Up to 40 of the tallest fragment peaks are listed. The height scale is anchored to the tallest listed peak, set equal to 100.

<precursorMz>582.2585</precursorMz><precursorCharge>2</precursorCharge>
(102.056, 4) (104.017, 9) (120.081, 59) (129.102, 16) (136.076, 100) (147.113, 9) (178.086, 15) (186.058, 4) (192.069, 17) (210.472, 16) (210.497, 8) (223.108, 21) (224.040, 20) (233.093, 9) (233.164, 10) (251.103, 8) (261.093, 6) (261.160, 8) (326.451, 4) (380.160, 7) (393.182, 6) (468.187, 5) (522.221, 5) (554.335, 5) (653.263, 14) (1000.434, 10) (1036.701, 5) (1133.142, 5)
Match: YSFLMEMDK
Confidence: 0.99
Matched intensity: 71% | Protein match: Ribonuclease HIII (rnhC, P94541) | Residues: 249-257 | Neutral mass: 1162.502 Da
Peak assignments: y1 (147.113); y3 (393.182); y4 (522.221); y5 (653.263); y8 (1000.434); b2 (251.103); y1-H2O (129.102); b2-H2O (233.093); b3-H2O (380.160); a2 (223.108); internal FL-CO (233.164); internal FL (261.160); immonium E (102.056); immonium F (120.081); immonium Y (136.076)

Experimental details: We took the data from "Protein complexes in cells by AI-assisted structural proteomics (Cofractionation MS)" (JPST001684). The sample material stems from Bacillus subtilis subsp. subtilis str. 168. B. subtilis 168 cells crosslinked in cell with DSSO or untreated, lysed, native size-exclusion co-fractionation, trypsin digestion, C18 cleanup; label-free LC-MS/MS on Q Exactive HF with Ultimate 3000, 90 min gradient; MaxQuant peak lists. The sample: strain: 168. The digest was prepared with trypsin.